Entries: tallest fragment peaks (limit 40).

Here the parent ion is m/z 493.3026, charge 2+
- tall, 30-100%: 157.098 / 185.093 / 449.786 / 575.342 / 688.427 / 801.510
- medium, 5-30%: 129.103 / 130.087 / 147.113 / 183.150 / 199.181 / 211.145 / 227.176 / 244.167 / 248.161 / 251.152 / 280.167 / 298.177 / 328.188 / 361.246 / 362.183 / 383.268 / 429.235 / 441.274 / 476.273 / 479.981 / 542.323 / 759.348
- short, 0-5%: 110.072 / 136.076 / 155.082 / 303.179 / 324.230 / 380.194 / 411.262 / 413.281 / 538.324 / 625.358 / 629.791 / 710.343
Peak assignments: 129.103: y_1-H2O, 130.087: y_1-NH3, 147.113: y_1, 157.098: a_2, 183.150: PI-CO internal, 185.093: b_2, 199.181: II-CO internal, 211.145: PI internal, 227.176: II internal, 248.161: y_2, 280.167: b_3-H2O, 298.177: b_3, 324.230: PII internal, 328.188: IVD internal, 361.246: y_3, 383.268: a_4, 411.262: b_4, 429.235: VDIT internal, 441.274: y_8-NH3²⁺, 449.786: y_8²⁺, 476.273: y_4, 538.324: PIIVD internal, 575.342: y_5, 625.358: b_6, 688.427: y_6, 801.510: y_7
First choice: SPIIVDITK - near certain, 99%
Chemical formula: C45H80N10O14 | Bond coverage: 8 of 8 | Protein's organism: Homo sapiens | Measured neutral mass: 984.591 Da | Order not shown by the fragments: none

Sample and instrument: Sampled organism(s): Homo sapiens. How were the ions fragmented? By HCD.